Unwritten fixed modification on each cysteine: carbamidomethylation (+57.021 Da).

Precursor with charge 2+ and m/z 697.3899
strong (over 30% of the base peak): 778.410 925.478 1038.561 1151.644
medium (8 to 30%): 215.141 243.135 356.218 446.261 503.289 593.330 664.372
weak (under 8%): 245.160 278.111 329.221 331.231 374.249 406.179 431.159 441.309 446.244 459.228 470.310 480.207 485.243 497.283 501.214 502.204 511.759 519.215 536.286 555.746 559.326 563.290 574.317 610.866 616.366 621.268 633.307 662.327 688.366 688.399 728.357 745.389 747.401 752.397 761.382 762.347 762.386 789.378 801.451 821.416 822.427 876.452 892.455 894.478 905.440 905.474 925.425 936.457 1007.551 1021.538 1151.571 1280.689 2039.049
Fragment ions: y8 = 925.478; y9 = 1038.561; y7 = 778.410; y10 = 1151.644; y6 = 664.372; y5 = 593.330; b3 = 356.218; b2 = 243.135; a2 = 215.141; internal EIIF = 503.289; y4 = 446.261; internal IFNA = 446.244; b5 = 616.366; b7 = 801.451; y11 = 1280.689; y7-NH3 = 761.382; y9-NH3 = 1021.538; y3 = 331.231
Putative peptide: LEIIFNAFDALK (confidence 99%)
Mods: none
Elemental formula: C67H104N14O18
Calculated monoisotopic mass: 1392.7653 Da
Neutral mass: 1392.765 Da

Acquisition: The sample analysed here came from Adineta vaga. Conditions of this sample: material: whole animal soluble protein extract. Digestion: trypsin. Acquisition was done on timsTOF Pro.